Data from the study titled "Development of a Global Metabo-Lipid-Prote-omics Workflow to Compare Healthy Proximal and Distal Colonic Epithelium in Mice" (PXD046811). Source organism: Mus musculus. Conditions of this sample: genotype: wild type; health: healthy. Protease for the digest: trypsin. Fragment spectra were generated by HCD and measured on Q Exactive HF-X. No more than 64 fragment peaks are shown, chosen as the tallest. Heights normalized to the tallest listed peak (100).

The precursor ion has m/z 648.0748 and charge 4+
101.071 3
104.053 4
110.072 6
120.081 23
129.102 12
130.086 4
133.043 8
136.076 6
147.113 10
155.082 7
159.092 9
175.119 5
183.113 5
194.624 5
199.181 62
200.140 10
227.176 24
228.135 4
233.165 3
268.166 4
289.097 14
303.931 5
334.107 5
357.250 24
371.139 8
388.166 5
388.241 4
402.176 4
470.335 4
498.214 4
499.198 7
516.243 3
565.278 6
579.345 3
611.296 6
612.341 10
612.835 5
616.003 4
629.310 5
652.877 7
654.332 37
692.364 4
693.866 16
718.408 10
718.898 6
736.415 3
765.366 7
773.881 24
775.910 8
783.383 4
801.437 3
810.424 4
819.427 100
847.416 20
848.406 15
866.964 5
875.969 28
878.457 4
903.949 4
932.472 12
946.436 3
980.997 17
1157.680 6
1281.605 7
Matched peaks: 175.12 y1 +R | 388.24 y3 +GR | 194.62 y3++ | 130.09 y3+++ | 612.34 y11++ | 693.87 y12++ +Y | 773.88 y13++ +C[+57.0215] | 847.42 y14++ +F | 565.28 y14+++ | 932.47 y16++ +GL | 981.00 y17++ +P | 654.33 y17+++ | 228.14 b2 +QV | 388.17 b3 +C[+57.0215] | 629.31 b5 +QL | 783.38 b7 +PG | 371.14 b3-NH3 | 498.21 b4-H2O | 499.20 b4-NH3 | 611.30 b5-H2O | 765.37 b7-H2O | 878.46 b8-H2O | 101.07 a1 | 200.14 a2 | 268.17 internal-LPG | 110.07 imm(H) | 120.08 imm(F) | 133.04 imm(C(cam)) | 136.08 imm(Y)
Best match: QVC[+57.0215]QLPGLFC[+57.0215]YAQHIASIDGRR - 0.99
Modifications: carbamidomethylation on C3 and carbamidomethylation on C10; Molecular formula: C112H177N35O32S2; Precursor error: -1.5 ppm; Bond coverage: 11 of 21; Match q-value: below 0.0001; Protein match: Mitochondrial carrier homolog 2 (Mtch2, Q791V5); Observed mass: 2588.270 Da; Residues whose order the peaks leave open: Q1-V2, Q4-L5, A12-D19, G20-R21